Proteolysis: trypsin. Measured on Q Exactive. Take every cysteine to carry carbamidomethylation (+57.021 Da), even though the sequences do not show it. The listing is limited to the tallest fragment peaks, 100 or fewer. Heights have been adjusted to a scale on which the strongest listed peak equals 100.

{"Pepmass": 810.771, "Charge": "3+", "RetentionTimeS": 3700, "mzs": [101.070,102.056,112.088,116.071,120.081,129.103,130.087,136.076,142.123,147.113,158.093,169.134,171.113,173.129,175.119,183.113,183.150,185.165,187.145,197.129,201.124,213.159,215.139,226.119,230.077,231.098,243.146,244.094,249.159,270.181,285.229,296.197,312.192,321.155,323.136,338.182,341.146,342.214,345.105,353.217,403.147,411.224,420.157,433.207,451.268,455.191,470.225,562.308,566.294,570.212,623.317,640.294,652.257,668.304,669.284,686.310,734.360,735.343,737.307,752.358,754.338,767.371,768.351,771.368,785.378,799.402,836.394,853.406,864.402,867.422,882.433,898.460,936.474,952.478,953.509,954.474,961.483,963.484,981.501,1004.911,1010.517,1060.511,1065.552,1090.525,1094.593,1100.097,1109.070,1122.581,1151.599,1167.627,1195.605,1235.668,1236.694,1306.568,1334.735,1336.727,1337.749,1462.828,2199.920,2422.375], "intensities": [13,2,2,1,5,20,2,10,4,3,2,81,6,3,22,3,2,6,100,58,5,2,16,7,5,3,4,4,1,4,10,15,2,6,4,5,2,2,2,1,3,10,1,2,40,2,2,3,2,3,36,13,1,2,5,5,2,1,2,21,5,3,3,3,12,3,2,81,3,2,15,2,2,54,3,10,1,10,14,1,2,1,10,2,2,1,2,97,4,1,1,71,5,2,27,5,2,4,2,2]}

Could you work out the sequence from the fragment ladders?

The neutral mass is 2429.291 Da for the 3+ precursor at m/z 810.771.

y-ion ladder, read starting at the C-terminus, from H2O plus a proton (19.018):
y1 175.119: +156.101 = R
y2 338.182: +163.063 = Y
y3 451.268: +113.086 = L/I
y4 566.294: +115.026 = D
y5 623.317: +57.023 = G
y6 752.358: +129.041 = E
y7 853.406: +101.048 = T
y8 952.478: +99.072 = V
y9 1065.552: +113.074 = L/I
y10 1122.581: +57.029 = G
y11 1235.668: +113.087 = L/I
y12 1334.735: +99.067 = V
y13 1462.828: +128.093 = K
Last y ion to whole peptide (MH+): 967.47 = an unassigned stretch

b ladder from the N-terminus, baseline proton = 1.007:
b2 215.139: +214.132 = a gap that fits L/I + T (order open)
b3 312.192: +97.053 = P

b 312.192 plus y 1462.828 differs from the neutral mass plus two protons by 656.29 = an unassigned stretch

Reading, N- to C-terminus: (214.132 Da)P(656.29 Da)KVLGLVTEGDLYR (unresolved stretches are given as masses). Each L may be isoleucine.

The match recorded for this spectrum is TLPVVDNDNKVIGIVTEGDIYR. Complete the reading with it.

214.132: TL, 214.132 by calculation
656.29: VVDNDN, 656.277 by calculation
The whole peptide comes to 2429.280 Da, against 2429.291 measured.

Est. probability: 99%
Matched peaks: a2 187.15; y10 1122.58; y7 853.41; y11 1235.67; b2-H2O 197.13; y8 952.48; y3 451.27; y5 623.32; y12 1334.74; y1 175.12; y6 752.36; b2 215.14; int. PVV 296.20; int. PVVDND 640.29; y9 1065.55; Imm-Y 136.08; int. PVVD 411.22; y2-NH3 321.16; int. VI-CO 185.17; int. IG 171.11; y2 338.18; int. VT 201.12; int. DN 230.08; int. VIG 270.18; y13 1462.83; int. NK 243.15; int. TEGD 403.15; int. VT-H2O 183.11; int. VT-CO 173.13; int. TE 231.10; y4 566.29; Imm-E 102.06; b3 312.19; y18++ 1010.52; Imm-R-NH3 112.09; int. NKV 342.21; int. VI 213.16; int. DND 345.11; y1-NH3 158.09